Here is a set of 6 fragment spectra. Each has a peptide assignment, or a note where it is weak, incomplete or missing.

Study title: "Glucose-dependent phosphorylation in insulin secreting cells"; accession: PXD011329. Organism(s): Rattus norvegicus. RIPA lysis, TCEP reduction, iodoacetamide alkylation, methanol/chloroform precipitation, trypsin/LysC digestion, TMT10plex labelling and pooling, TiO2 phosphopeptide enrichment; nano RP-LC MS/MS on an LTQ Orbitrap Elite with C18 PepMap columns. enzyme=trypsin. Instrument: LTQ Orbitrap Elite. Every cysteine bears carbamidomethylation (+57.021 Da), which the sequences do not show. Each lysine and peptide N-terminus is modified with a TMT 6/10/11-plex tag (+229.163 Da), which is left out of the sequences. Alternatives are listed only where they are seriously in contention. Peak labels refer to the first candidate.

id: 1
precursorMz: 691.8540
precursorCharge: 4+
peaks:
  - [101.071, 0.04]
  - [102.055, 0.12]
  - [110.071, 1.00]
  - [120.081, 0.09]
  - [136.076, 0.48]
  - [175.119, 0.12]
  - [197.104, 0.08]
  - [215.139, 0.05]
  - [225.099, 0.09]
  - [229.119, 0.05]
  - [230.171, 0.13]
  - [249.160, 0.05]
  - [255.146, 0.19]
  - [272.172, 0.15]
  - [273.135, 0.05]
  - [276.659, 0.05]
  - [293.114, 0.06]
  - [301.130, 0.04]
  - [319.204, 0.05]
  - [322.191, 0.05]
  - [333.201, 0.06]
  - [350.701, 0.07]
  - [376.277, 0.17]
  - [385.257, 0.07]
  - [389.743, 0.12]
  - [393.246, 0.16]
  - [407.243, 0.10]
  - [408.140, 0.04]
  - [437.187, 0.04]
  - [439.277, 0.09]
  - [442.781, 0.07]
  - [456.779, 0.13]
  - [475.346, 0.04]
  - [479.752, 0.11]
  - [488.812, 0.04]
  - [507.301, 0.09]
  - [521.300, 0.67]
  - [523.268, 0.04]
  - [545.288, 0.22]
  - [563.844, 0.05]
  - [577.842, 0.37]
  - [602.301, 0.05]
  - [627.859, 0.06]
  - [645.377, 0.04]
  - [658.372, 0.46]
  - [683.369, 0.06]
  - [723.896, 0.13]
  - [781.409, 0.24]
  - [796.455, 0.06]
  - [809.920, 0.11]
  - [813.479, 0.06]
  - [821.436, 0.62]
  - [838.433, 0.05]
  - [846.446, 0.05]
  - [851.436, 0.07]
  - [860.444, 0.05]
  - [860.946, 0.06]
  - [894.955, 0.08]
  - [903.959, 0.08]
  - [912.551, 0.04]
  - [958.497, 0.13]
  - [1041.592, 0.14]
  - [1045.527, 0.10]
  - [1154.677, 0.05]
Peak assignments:
- 175.119: y_1
- 272.172: y_2
- 385.257: y_3
- 545.288: y_4
- 658.372: y_5
- 821.436: y_6
- 958.497: y_7
- 479.752: y_7^2
- 1045.527: y_8
- 523.268: y_8^2
- 602.301: y_10^2
- 322.191: b_3^2
- 350.701: b_4^2
- 813.479: b_5
- 407.243: b_5^2
- 912.551: b_6
- 456.779: b_6^2
- 1041.592: b_7
- 521.300: b_7^2
- 1154.677: b_8
- 577.842: b_8^2
- 723.896: b_10^2
- 781.409: b_11^2
- 809.920: b_12^2
- 860.444: b_13^2
- 903.959: b_14^2
- 255.146: y_2-NH3
- 683.369: b_4-NH3
- 796.455: b_5-NH3
- 851.436: b_13-H2O^2
- 894.955: b_14-H2O^2
- 197.104: int(SH-CO)
- 225.099: int(SH)
- 229.119: int(VE)
- 273.135: int(HY-CO)
- 293.114: int(YE)
- 301.130: int(HY)
- 408.140: int(YED)
- 437.187: int(YLC)
- 101.071: Q immonium
- 102.055: E immonium
- 110.071: H immonium
- 136.076: Y immonium
- 230.171: cleaved tag
- 860.946: b_13^2+i
Ranking:
  RQEGIVEIYEDGTSHYLCLPR (confidence 99%)

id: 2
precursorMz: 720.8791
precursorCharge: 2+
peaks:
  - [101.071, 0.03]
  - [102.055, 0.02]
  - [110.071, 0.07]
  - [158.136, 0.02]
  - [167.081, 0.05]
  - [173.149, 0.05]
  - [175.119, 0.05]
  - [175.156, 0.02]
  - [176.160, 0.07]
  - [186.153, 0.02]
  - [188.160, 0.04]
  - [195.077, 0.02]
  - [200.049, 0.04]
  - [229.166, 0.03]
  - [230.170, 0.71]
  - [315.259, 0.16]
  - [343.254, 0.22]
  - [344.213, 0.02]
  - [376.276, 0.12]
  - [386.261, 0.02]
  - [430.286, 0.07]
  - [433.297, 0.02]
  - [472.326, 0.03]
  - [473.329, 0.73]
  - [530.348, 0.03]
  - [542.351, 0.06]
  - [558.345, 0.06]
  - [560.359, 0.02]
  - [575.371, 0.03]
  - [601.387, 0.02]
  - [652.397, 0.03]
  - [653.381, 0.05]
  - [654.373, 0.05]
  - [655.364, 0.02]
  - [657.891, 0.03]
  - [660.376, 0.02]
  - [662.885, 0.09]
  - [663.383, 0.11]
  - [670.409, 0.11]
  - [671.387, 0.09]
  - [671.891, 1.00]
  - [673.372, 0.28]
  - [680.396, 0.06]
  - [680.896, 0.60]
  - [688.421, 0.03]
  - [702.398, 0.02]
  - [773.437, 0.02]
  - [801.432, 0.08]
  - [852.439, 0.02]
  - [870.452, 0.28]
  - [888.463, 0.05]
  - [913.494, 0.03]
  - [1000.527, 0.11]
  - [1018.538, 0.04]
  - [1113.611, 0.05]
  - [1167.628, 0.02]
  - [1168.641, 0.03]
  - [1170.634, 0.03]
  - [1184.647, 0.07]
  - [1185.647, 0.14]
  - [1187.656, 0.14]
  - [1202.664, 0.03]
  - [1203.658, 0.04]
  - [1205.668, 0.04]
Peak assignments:
- 376.276: y_1
- 473.329: y_2
- 343.254: b_1
- 430.286: b_2
- 558.345: b_3
- 673.372: b_4
- 801.432: b_5
- 542.351: y_3-H3PO4
- 670.409: y_4-H3PO4
- 913.494: y_6-H3PO4
- 1000.527: y_7-H3PO4
- 655.364: b_4-H2O
- 870.452: b_6-H3PO4
- 315.259: a_1
- 530.348: a_3
- 773.437: a_5
- 671.891: precursor-H3PO4^2
- 101.071: Q immonium
- 230.170: cleaved tag
Ranking:
  ISQDQS[+79.9663]PK (confidence 99%)

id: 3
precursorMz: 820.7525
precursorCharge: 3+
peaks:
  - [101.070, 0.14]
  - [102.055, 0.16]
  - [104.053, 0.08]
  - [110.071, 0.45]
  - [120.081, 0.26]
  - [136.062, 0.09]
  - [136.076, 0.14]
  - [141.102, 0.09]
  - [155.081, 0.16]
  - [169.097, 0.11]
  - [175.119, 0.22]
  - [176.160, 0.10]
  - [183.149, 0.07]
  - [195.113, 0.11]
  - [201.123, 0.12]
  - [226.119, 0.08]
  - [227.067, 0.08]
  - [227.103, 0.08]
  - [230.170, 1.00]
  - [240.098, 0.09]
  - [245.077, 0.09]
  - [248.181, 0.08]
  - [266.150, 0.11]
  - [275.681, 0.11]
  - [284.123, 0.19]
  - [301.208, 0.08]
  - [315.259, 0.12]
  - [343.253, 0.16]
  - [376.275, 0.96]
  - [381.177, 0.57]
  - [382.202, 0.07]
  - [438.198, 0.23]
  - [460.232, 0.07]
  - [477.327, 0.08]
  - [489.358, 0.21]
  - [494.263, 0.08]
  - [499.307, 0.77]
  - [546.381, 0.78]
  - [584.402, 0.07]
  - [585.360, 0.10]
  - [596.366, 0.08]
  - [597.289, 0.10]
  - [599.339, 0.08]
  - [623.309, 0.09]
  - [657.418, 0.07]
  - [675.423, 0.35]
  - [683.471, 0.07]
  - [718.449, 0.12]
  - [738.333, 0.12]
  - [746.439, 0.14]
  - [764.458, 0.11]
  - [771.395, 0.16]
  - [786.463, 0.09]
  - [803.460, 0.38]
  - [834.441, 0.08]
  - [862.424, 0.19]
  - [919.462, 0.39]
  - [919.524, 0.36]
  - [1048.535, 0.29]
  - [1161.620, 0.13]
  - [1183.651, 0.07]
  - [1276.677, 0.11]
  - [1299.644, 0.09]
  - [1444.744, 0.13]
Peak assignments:
- 376.275: y_1
- 489.358: y_2
- 546.381: y_3
- 675.423: y_4
- 1048.535: y_7
- 1161.620: y_8
- 1444.744: y_11
- 771.395: y_12^2
- 343.253: b_1
- 597.289: b_3
- 862.424: b_6
- 919.462: b_7
- 657.418: y_4-H2O
- 786.463: y_5-H2O
- 499.307: b_3-H3PO4
- 596.366: b_4-H3PO4
- 764.458: b_6-H3PO4
- 315.259: a_1
- 141.102: int(PA-CO)
- 155.081: int(GP)
- 169.097: int(PA)
- 195.113: int(PP)
- 226.119: int(PAG)
- 227.067: int(ED-H2O)
- 245.077: int(ED)
- 266.150: int(PPA)
- 284.123: int(PAD)
- 381.177: int(PPAD)
- 494.263: int(PPADL)
- 102.055: E immonium
- 230.170: cleaved tag
Ranking:
  ISS[+79.9663]PPAGPPADLEDEEGLK (confidence 85%)
  IS[+79.9663]SPPAGPPADLEDEEGLK (confidence 15%)
The fragments leave the site open.

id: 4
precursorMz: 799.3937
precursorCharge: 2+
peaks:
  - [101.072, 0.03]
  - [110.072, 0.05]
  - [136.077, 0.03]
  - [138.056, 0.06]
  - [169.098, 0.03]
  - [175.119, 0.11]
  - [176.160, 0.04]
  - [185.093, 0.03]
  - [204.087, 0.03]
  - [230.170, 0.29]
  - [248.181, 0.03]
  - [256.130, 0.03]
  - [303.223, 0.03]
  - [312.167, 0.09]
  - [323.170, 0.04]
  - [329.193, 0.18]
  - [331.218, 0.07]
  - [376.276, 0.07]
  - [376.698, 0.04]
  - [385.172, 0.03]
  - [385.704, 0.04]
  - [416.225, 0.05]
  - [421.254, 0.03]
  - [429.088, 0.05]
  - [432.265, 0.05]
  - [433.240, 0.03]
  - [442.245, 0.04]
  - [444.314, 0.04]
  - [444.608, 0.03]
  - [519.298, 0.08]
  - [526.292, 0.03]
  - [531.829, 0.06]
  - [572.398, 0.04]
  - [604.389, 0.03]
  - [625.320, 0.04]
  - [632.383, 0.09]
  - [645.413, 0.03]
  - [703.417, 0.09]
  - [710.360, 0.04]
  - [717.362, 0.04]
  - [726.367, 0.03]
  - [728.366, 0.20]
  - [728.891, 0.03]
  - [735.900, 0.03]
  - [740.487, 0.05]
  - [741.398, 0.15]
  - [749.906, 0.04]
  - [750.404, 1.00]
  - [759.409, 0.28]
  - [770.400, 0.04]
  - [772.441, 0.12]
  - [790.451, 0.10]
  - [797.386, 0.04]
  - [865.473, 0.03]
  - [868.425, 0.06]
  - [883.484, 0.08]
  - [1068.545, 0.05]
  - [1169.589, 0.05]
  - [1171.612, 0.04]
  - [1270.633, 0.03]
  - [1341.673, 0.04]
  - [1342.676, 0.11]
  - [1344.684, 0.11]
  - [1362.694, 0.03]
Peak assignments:
- 175.119: y_1
- 329.193: y_3
- 416.225: y_4
- 728.366: y_7
- 331.218: b_1
- 432.265: b_2
- 519.298: b_3
- 632.383: b_4
- 703.417: b_5
- 312.167: y_3-NH3
- 710.360: y_7-H2O
- 797.386: y_8-H3PO4
- 868.425: y_9-H3PO4
- 1068.545: y_11-H3PO4
- 1169.589: y_12-H3PO4
- 772.441: b_6-H3PO4
- 1171.612: b_10-H3PO4
- 303.223: a_1
- 604.389: a_4
- 750.404: precursor-H3PO4^2
- 185.093: int(PS)
- 101.072: Q immonium
- 230.170: cleaved tag
Ranking:
  TTSLAS[+79.9663]PSQSPGR (confidence 80%)
  TTSLASPS[+79.9663]QSPGR (confidence 15%)
The fragments leave the site open.

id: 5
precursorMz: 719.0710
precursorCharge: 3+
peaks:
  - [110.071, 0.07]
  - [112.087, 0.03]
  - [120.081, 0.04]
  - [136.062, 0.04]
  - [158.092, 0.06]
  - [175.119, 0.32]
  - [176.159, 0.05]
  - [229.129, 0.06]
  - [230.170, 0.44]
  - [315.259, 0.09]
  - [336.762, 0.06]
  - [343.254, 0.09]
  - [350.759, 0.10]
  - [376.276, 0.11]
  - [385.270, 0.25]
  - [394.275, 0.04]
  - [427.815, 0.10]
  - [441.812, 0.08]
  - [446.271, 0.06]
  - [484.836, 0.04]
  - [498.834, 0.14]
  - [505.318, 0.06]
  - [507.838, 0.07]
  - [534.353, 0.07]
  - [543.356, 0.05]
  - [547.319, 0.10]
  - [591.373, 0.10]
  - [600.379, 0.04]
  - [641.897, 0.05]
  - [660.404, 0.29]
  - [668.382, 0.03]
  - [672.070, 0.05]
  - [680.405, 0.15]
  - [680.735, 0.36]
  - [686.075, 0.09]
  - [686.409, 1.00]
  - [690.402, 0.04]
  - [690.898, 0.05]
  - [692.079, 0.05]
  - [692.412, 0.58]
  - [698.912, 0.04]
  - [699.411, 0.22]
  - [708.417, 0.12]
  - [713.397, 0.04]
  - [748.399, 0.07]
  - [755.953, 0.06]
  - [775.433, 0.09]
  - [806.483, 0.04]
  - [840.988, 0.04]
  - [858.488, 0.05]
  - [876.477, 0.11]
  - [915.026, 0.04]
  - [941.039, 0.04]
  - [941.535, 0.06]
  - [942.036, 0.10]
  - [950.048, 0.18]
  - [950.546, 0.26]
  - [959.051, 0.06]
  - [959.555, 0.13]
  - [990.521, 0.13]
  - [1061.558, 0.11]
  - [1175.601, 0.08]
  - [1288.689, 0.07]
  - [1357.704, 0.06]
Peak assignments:
- 175.119: y_1
- 446.271: y_4
- 547.319: y_5
- 660.404: y_6
- 775.433: y_7
- 876.477: y_8
- 990.521: y_9
- 1061.558: y_10
- 1175.601: y_11
- 1288.689: y_12
- 343.254: b_1
- 350.759: b_2^2
- 748.399: b_9^2
- 158.092: y_1-NH3
- 229.129: y_2-NH3
- 1357.704: y_13-H3PO4
- 385.270: b_3-H3PO4^2
- 441.812: b_4-H3PO4^2
- 498.834: b_5-H3PO4^2
- 534.353: b_6-H3PO4^2
- 591.373: b_7-H3PO4^2
- 641.897: b_8-H3PO4^2
- 699.411: b_9-H3PO4^2
- 755.953: b_10-H3PO4^2
- 806.483: b_11-H3PO4^2
- 315.259: a_1
- 686.409: precursor-H3PO4^3
- 713.397: precursor-NH3^3
- 112.087: R-NH3 immonium
- 230.170: cleaved tag
Ranking:
  LKS[+79.9663]LNANTDITSLAR (confidence 99%)

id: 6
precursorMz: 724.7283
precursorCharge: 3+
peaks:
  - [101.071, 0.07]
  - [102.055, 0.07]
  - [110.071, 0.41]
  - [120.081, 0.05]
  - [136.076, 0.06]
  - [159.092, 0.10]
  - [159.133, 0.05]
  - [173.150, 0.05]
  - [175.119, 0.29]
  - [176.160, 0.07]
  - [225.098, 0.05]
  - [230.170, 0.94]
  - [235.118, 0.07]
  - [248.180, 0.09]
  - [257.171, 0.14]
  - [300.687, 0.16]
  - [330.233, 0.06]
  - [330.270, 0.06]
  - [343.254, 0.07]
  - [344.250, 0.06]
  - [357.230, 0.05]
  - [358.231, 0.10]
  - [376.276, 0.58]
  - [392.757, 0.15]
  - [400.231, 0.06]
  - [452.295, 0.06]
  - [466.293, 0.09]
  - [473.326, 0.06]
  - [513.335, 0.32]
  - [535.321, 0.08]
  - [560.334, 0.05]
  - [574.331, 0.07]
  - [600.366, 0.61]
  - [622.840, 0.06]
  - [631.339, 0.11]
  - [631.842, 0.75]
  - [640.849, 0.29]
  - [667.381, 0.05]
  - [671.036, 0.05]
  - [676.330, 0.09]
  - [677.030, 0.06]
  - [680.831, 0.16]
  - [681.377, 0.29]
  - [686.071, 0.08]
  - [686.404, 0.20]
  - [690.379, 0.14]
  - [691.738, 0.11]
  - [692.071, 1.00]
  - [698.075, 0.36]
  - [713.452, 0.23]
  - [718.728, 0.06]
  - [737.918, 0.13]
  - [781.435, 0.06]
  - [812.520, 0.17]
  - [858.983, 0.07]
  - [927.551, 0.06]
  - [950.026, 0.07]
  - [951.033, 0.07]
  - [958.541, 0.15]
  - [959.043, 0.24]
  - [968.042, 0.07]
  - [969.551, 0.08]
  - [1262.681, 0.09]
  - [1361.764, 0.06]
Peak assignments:
- 376.276: y_1
- 513.335: y_2
- 257.171: y_2^2
- 600.366: y_3
- 300.687: y_3^2
- 713.452: y_4
- 357.230: y_4^2
- 812.520: y_5
- 927.551: y_6
- 358.231: b_1
- 680.831: b_7^2
- 858.983: y_11-H3PO4^2
- 392.757: b_3-H3PO4^2
- 466.293: b_4-H3PO4^2
- 574.331: b_6-H3PO4^2
- 1262.681: b_7-H3PO4
- 631.842: b_7-H3PO4^2
- 681.377: b_8-H3PO4^2
- 737.918: b_9-H3PO4^2
- 781.435: b_10-H3PO4^2
- 330.233: a_1
- 692.071: precursor-H3PO4^3
- 718.728: precursor-H2O^3
- 225.098: int(SH)
- 101.071: Q immonium
- 102.055: E immonium
- 110.071: H immonium
- 120.081: F immonium
- 230.170: cleaved tag
Ranking:
  QKS[+79.9663]FSEDVISHK (confidence 98%)